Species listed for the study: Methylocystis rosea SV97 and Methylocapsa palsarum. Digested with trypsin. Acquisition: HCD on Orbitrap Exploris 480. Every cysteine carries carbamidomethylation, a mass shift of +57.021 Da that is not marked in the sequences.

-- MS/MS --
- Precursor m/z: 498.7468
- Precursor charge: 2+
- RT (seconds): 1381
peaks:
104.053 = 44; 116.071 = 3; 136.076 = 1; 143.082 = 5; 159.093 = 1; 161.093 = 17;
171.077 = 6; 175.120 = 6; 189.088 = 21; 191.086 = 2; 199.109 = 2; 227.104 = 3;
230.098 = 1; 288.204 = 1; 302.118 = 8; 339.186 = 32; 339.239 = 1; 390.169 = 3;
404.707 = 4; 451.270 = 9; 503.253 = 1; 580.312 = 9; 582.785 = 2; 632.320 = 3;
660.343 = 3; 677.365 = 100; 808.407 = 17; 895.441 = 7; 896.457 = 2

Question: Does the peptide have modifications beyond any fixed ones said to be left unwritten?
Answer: None.

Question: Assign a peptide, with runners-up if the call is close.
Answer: TSMPEYIR (99%)

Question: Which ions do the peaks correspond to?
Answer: 104.053: Imm-M; 136.076: Imm-Y; 161.093: a(2); 171.077: b(2)-18; 175.120: y(1); 189.088: b(2); 199.109: int(PE-28); 227.104: int(PE); 288.204: y(2); 302.118: b(3)-18; 339.186: y(5)(2+); 390.169: int(PEY); 404.707: y(6)(2+); 451.270: y(3); 503.253: int(PEYI); 580.312: y(4); 660.343: y(5)-17; 677.365: y(5); 808.407: y(6); 895.441: y(7)

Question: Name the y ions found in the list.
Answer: y1, y2, y3, y4, y5, y6 and y7.

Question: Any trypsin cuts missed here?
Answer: None were missed.

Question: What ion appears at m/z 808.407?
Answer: The ion at m/z 808.407 is y(6), corresponding to the last 6 residues (MPEYIR), charge 1+.